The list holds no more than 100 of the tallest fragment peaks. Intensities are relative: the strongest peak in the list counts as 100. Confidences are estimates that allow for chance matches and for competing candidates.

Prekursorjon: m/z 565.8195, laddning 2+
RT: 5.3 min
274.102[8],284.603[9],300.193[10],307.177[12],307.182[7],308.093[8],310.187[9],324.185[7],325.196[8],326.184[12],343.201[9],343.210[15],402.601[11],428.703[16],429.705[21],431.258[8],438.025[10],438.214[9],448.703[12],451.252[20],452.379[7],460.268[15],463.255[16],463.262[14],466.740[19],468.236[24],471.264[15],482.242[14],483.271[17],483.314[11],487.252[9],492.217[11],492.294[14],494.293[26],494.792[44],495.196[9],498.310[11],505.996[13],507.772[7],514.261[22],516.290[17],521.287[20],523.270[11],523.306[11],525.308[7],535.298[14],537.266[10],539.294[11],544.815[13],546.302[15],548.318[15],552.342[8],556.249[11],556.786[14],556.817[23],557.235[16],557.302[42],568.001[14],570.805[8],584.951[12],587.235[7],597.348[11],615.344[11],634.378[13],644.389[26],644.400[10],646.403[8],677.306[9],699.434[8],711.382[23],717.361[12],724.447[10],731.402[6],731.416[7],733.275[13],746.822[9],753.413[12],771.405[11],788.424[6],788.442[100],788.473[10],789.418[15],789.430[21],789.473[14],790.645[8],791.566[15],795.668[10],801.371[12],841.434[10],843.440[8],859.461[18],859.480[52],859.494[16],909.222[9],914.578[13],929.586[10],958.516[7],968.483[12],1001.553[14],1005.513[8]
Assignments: b3 (343.20), b5 (487.25), y10++ (494.29), y5 (516.29), prec-H2O++ (556.82), prec-NH3++ (557.30), b6-H2O (597.35), b6 (615.34), y6 (644.39), b8-H2O (711.38), y7 (731.42), y8-NH3 (771.41), y8 (788.44), b9 (843.44), y9 (859.48)
Candidate peptides:
- (+42.01)-TKAGSKGGNLR (very strong)
Cleavages seen: 7 of 10; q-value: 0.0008; Source protein: Leucine-rich repeat-containing protein 59 (Lrrc59, Q922Q8); Protein positions: 2-12; Observed mass: 1129.624 Da; Order not shown by the fragments: G7-N9, L10-R11

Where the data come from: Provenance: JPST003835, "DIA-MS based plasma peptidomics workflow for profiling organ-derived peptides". Organism: Mus musculus. Sample details: material: liver; extract: endogenous peptide extract. The spectra come from peptides that were not subjected to protease digestion. Recorded on timsTOF HT.